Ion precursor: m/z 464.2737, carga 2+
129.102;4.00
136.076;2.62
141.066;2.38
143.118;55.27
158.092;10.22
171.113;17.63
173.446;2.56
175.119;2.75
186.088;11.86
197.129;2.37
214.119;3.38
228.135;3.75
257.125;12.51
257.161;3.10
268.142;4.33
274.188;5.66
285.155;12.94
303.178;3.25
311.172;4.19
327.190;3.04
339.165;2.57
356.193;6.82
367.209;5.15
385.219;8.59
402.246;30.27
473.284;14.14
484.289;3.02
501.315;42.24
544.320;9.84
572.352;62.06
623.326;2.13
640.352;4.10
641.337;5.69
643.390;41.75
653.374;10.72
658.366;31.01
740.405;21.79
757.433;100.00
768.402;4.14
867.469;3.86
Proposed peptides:
1. AVNAAVQRV | 0.99
Formula: C39H70N14O12 | Calculated monoisotopic mass: 926.5298 Da | Error: +3.3 ppm | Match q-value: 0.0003 | Protein's organism: Homo sapiens | Neutral mass: 926.533 Da | Order not fixed by the main ion series: A1-V2, R8-V9
Annotated peaks:
274.188	y(2)
402.246	y(3)
501.315	y(4)
572.352	y(5)
643.390	y(6)
757.433	y(7)
171.113	b(2)
285.155	b(3)
356.193	b(4)
385.219	y(3)-17
484.289	y(4)-17
740.405	y(7)-17
339.165	b(4)-17
143.118	a(2)
257.161	a(3)
158.092	int NA-28
186.088	int NA
214.119	int VN
228.135	int VQ
257.125	int NAA

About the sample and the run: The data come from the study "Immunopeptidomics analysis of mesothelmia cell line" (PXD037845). Sample source (organism): Homo sapiens. Cryomilled cells lysed in IGEPAL buffer; HLA-I complexes captured with W6/32 antibody, eluted with 10% acetic acid, RP-HPLC fractionated into 48 fractions concatenated to 10; nanoLC C18 Orbitrap Fusion DDA, HCD, no enzyme. Digestion enzyme: none used. Measurements were performed with Orbitrap Fusion as the instrument.